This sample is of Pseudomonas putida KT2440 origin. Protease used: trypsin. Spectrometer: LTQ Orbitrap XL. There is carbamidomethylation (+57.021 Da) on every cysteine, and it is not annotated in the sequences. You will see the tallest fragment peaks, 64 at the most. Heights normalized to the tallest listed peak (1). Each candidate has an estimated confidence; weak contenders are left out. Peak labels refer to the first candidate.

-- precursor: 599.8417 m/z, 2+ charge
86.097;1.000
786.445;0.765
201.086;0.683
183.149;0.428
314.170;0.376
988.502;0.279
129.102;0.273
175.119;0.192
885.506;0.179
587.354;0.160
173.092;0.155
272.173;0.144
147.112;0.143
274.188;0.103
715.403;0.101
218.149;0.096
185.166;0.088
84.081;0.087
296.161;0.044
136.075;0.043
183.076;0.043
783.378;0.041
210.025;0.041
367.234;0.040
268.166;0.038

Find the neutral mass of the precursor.
1197.669 Da, which is the difference m/z − 1.00728 multiplied by 2.

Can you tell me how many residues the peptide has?
12 amino acid residues.

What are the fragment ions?
imm K-NH3 at 84.081 | imm L/I at 86.097 | y1-H2O at 129.102 | y1 at 147.112 | a2 at 173.092 | b2-H2O at 183.076 | b2 at 201.086 | y2 at 218.149 | b3-H2O at 296.161 | b3 at 314.170 | y6 at 587.354 | y7 at 715.403 | y8 at 786.445 | y9 at 885.506

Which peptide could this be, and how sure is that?
EALVAQAQAVAK
Probability correct: 99%

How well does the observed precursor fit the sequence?
Theory gives m/z 599.8431; the error is then -2.4 ppm.

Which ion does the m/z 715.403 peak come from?
Peak at m/z 715.403, assigned y7: the last 7 residues (QAQAVAK), charge 1+.

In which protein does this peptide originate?
Arabinose 5-phosphate isomerase (PP_1806, Q88LX1), residues 11 to 22.

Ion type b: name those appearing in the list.
b2 and b3.